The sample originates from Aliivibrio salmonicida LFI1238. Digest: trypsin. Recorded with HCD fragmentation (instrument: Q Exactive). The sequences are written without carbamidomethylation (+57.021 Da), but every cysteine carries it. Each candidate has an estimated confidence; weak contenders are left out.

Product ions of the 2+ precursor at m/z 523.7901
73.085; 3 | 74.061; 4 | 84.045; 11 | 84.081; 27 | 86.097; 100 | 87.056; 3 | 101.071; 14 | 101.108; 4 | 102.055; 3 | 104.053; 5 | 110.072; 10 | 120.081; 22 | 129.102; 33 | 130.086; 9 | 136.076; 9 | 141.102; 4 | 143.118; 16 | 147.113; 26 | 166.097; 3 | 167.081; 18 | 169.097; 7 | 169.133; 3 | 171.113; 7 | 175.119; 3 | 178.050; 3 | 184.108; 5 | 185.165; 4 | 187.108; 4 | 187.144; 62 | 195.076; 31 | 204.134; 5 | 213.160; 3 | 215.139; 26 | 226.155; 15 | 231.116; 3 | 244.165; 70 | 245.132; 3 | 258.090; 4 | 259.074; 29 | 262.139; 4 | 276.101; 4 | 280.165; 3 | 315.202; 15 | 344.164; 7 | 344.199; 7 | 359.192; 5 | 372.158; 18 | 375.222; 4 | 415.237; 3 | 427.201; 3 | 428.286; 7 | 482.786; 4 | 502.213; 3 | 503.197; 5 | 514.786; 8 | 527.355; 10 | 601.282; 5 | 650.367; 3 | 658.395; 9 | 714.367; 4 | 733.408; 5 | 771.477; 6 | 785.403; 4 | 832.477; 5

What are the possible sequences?
QM(ox)IMVLAPK
ID confidence: firm, 99%

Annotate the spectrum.
imm. Q-NH3 (84.045); imm. K-NH3 (84.081); imm. L/I (86.097); a1 (101.071); imm. K (101.108); imm. M (104.053); y1-H2O (129.102); y1-NH3 (130.086); int. AP-CO (141.102); y1 (147.113); int. AP (169.097); int. VL-CO (185.165); int. VL (213.160); y2-H2O (226.155); int. MV (231.116); y2 (244.165); int. IM (245.132); b2-H2O (258.090); b2-NH3 (259.074); b2 (276.101); y3 (315.202); int. IMV (344.199); b3-NH3 (372.158); int. MVLA (415.237); y4 (428.286); b4-H2O (502.213); b4-NH3 (503.197); prec-H2O++ (514.786); y5 (527.355); b5-H2O (601.282); y6 (658.395); b6-H2O (714.367); y7 (771.477); b7-H2O (785.403)